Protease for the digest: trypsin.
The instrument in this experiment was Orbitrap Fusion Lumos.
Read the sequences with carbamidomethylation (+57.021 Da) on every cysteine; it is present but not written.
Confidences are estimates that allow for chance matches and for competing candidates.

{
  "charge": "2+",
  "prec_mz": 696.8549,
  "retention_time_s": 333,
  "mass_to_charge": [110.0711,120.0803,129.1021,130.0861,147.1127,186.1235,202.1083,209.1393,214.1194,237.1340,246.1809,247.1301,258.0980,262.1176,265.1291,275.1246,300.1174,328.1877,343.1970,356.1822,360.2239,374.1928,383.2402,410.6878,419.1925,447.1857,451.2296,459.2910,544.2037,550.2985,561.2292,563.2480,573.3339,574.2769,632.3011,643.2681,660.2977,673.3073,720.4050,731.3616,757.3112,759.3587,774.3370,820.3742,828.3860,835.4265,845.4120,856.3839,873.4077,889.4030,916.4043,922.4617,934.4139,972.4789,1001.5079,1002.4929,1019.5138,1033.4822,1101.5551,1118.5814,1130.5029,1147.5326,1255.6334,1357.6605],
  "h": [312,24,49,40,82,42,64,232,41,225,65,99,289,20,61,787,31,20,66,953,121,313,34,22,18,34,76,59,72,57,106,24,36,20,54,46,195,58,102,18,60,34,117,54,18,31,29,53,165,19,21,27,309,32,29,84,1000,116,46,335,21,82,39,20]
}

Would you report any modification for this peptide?
No, there is none to report.

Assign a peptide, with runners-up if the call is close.
* HHVPSDFNVNVK	secure

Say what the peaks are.
110.0711 is immonium H; 120.0803 is immonium F; 129.1021 is y_1-H2O; 130.0861 is y_1-NH3; 147.1127 is y_1; 186.1235 is int(NV-CO); 209.1393 is int(HV-CO); 214.1194 is int(NV); 237.1340 is int(HV); 246.1809 is y_2; 247.1301 is a_2; 262.1176 is int(FN); 275.1246 is b_2; 300.1174 is int(PSD); 343.1970 is y_3-NH3; 356.1822 is b_3-H2O; 360.2239 is y_3; 374.1928 is b_3; 410.6878 is b_7++; 447.1857 is int(PSDF); 459.2910 is y_4; 561.2292 is int(PSDFN); 573.3339 is y_5; 660.2977 is int(PSDFNV); 673.3073 is b_6; 720.4050 is y_6; 820.3742 is b_7; 835.4265 is y_7; 916.4043 is b_8-H2O; 922.4617 is y_8; 934.4139 is b_8; 1001.5079 is y_9-H2O; 1002.4929 is y_9-NH3; 1019.5138 is y_9; 1033.4822 is b_9; 1101.5551 is y_10-NH3; 1118.5814 is y_10; 1130.5029 is b_10-NH3; 1147.5326 is b_10; 1255.6334 is y_11

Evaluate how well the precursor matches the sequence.
By calculation the m/z is 696.8546, which means an error of +0.5 ppm.

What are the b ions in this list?
b2, b3, b6, b7, b8, b9 and b10.